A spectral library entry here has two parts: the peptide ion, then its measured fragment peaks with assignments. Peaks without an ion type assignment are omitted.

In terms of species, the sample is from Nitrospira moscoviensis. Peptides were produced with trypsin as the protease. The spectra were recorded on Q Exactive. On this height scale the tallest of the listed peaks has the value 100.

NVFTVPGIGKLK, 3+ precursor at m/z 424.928
120.081 <44> immonium F
129.103 <27> y1-H2O
130.087 <5> y1-NH3
147.113 <8> y1
186.124 <100> a2
214.119 <15> b2
260.197 <7> y2
268.166 <8> int(PGI)
299.208 <4> int(IGK)
325.188 <4> int(PGIG)
356.740 <23> y7++
444.225 <3> b4-H2O
445.313 <17> y4
453.284 <11> int(PGIGK)
558.397 <5> y5
566.367 <6> int(PGIGKL)
615.422 <19> y6
712.473 <47> y7
Posterior probability: 0.99

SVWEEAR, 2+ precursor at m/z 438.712
72.081 <16> immonium V
112.087 <2> immonium R-NH3
158.091 <3> y1-NH3
159.091 <32> immonium W
159.112 <100> a2
175.118 <13> y1
187.107 <13> b2
229.127 <2> y2-NH3
246.155 <19> y2
288.132 <1> int(WE-CO)
316.126 <3> int(WE)
337.148 <15> y5-NH3++
357.185 <3> y3-H2O
375.196 <11> y3
445.168 <1> int(WEE)
486.228 <4> y4-H2O
504.238 <19> y4
673.285 <2> y5-NH3
690.316 <29> y5
Posterior probability: 0.99

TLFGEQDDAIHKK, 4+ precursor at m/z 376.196
110.071 <75> immonium H
120.080 <89> immonium F
129.102 <90> y1-H2O
130.086 <31> y1-NH3
147.112 <37> y1
187.143 <100> a2
215.138 <50> b2
275.206 <19> y2
298.695 <12> y5++
356.208 <21> y6++
412.265 <30> y3
413.722 <13> y7++
469.236 <17> y8-NH3++
525.348 <13> y4
Posterior probability: 0.99

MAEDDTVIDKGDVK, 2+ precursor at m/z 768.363
129.102 <46> y1-H2O
130.086 <26> y1-NH3
147.112 <49> y1
173.091 <11> int(AE-CO)
175.089 <100> a2
199.070 <5> int(DT-H2O)
201.086 <22> int(AE)
201.122 <7> int(TV)
203.084 <88> b2
217.080 <7> int(DT)
227.065 <7> int(ED-H2O)
228.169 <8> y2-H2O
244.128 <10> int(DK)
245.076 <6> int(ED)
246.180 <80> y2
298.138 <6> int(DTV-H2O)
301.149 <11> int(DKG)
316.112 <14> int(AED)
316.149 <6> int(DTV)
332.124 <14> b3
342.091 <12> int(EDD-H2O)
360.101 <10> int(EDD)
400.217 <10> y4-H2O
416.175 <12> int(DKGD)
418.227 <30> y4
447.150 <10> b4
461.149 <5> int(EDDT)
528.310 <7> y5-H2O
546.322 <57> y5
562.177 <7> b5
661.347 <43> y6
663.225 <7> b6
702.842 <8> y13++
744.278 <5> b7-H2O
756.414 <5> y7-H2O
774.431 <50> y7
873.500 <28> y8
974.547 <21> y9
1204.596 <22> y11
1290.536 <8> b12
1315.634 <6> y12-H2O
1333.635 <13> y12
1404.680 <5> y13
Posterior probability: 0.99

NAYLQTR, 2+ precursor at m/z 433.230
74.061 <9> immonium T
84.045 <12> immonium Q-NH3
86.097 <71> immonium L/I
87.056 <25> a1
101.072 <15> immonium Q
112.088 <8> immonium R-NH3
136.076 <74> immonium Y
158.093 <100> a2
169.061 <8> b2-NH3
175.119 <37> y1
186.088 <32> b2
259.140 <7> y2-NH3
276.168 <13> y2
349.152 <10> b3
387.201 <8> y3-NH3
404.226 <32> y3
517.310 <53> y4
680.374 <32> y5
Posterior probability: 0.99

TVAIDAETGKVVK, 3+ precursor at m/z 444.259
102.056 <5> immonium E
129.103 <53> y1-H2O
130.087 <9> y1-NH3
147.113 <12> y1
173.129 <100> y3++
183.114 <2> b2-H2O
201.124 <22> b2
246.181 <4> y2
287.173 <4> int(TGK)
300.156 <10> int(AID)
386.238 <3> int(TGKV)
530.365 <3> y5
631.415 <6> y6
760.461 <5> y7
831.497 <5> y8
946.524 <13> y9
Posterior probability: 0.99